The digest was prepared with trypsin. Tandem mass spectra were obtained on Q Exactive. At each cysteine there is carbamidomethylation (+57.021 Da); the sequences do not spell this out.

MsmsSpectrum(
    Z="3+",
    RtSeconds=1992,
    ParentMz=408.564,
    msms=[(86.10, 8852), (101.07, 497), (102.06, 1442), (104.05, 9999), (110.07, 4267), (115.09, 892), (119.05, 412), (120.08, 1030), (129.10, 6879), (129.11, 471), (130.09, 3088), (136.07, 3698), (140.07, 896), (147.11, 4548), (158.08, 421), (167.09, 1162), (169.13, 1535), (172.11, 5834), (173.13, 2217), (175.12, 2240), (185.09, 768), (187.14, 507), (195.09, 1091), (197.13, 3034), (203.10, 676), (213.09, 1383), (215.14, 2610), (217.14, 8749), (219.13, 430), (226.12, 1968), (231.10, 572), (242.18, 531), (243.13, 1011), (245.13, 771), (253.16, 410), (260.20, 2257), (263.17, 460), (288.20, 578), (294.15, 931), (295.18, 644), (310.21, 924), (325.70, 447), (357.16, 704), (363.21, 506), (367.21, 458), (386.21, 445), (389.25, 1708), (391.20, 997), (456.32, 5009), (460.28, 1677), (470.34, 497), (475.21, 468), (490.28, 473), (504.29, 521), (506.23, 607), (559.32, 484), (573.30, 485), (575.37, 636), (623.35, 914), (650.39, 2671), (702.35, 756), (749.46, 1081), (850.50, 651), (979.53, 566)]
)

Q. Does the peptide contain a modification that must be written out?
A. The answer is no.

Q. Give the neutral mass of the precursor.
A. It is 1222.670 Da, since (m/z − 1.00728) × 3 gives that value.

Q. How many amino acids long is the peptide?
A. It has 11 residues.

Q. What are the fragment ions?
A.
ion	m/z
y1 +K	147.11
y2 +I	260.20
y4 +PV	456.32
y6 +GH	650.39
y6++	325.70
y7 +V	749.46
y9++ +ET	490.28
b2 +ML	245.13
b4 +ET	475.21
y1-H2O	129.10
y1-NH3	130.09
y2-H2O	242.18
a2	217.14
int(GH-CO)	167.09
int(PV-CO)	169.13
int(GH)	195.09
int(PV)	197.13
int(ET-CO)	203.10
int(ET-H2O)	213.09
int(LE-CO)	215.14
int(ET)	231.10
int(LE)	243.13
int(VGH)	294.15
int(PVI)	310.21
int(VGHP)	391.20
imm. L/I	86.10
imm. E	102.06
imm. M	104.05
imm. H	110.07

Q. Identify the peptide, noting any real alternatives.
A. MLETVGHPVIK
Reliability: 99%

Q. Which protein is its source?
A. Pseudouridine synthase (rluB, A0A0K2G9Z3), residues 194 to 204.

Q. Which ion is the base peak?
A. The ion imm. M accounts for m/z 104.05: the immonium ion of methionine.

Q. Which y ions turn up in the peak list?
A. y1, y2, y4, y6, y7 and y9.

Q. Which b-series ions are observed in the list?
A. b2 and b4.